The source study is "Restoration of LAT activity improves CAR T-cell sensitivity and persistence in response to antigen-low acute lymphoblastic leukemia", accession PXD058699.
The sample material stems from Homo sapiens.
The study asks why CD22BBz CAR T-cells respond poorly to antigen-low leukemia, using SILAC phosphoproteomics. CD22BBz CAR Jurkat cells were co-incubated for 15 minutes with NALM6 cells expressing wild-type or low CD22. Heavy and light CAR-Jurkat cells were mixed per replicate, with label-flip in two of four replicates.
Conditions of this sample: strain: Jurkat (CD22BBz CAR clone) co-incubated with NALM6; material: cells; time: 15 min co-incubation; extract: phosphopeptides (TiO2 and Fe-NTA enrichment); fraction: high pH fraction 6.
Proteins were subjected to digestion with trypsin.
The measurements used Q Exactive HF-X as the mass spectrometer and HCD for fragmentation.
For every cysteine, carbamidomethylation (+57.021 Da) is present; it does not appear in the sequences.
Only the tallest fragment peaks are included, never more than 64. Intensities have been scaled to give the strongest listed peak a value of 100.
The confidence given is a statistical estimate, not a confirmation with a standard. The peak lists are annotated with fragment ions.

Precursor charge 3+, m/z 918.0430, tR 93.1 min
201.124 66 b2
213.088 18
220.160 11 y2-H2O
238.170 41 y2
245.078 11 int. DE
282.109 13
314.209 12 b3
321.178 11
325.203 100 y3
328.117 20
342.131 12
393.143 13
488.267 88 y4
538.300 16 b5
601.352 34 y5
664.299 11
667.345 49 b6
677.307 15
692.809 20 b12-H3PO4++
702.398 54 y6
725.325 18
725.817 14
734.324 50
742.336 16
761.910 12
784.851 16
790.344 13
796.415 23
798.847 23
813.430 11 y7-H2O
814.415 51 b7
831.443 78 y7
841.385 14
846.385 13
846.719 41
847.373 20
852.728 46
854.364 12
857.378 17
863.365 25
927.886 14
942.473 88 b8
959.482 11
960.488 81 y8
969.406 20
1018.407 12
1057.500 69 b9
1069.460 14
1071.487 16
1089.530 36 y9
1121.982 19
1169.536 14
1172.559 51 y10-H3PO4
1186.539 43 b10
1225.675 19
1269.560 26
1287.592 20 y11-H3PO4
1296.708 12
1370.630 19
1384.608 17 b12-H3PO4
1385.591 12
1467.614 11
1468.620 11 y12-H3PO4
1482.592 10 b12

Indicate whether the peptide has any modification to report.
Yes, record phosphorylation on T11, phosphorylation on T13 and a SILAC label on K22.

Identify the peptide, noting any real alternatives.
SLLSHEFQDET[+79.9663]DT[+79.9663]EEETLYSSK[+4.0251]
Conf.: 0.99

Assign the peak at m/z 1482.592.
Ion: b12. m/z: 1482.592. Corresponds to the first 12 residues (SLLSHEFQDETD), charge 1+.

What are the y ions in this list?
y2, y3, y4, y5, y6, y7, y8 and y9.

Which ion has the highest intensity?
For m/z 325.203, the assignment is y3: the last 3 residues (SSK), charge 1+.